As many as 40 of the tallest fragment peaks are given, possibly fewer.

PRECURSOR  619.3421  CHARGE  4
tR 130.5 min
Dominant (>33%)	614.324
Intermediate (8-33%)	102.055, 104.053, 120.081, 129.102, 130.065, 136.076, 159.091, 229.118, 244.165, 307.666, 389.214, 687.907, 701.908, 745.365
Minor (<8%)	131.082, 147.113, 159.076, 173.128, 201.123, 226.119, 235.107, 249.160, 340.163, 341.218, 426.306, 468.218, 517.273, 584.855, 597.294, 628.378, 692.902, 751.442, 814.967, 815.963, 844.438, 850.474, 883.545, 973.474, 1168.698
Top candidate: KLALKTIDWVSFVEVMPQNQK
Certainty: 0.99
Modified residues: none
Elemental formula: C114H184N28O31S
Precursor error: -0.4 ppm
Intensity explained: 80%
Cleavages seen: 11 of 20
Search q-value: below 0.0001
Organism: Mus musculus
Interpreted peaks: 614.324 = y5; 120.081 = imm(F); 129.102 = y1-H2O; 307.666 = y5 2+; 104.053 = imm(M); 745.365 = y6; 159.091 = imm(W); 701.908 = b12 2+; 389.214 = y3; 229.118 = internal-ID; 102.055 = imm(E); 815.963 = b14 2+; 844.438 = y7; 201.123 = internal-ID-CO; 692.902 = b12-H2O 2+; 751.442 = b13 2+; 340.163 = internal-PQN; 1168.698 = b10; 597.294 = y5-NH3; 628.378 = b11 2+; 468.218 = internal-PQNQ; 226.119 = internal-PQ; 235.107 = internal-SF; 517.273 = y4; 147.113 = y1; 426.306 = b4; 584.855 = b10 2+; 973.474 = y8

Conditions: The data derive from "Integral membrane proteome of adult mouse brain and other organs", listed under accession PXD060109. Biological source: Mus musculus. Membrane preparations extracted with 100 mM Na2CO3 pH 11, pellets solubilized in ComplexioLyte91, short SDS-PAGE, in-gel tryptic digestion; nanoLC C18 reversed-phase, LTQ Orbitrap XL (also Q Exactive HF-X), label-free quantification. Sample details: genotype: wild type; material: kidney; extract: integral membrane fraction (carbonate-extracted); time: adult. Digest: trypsin.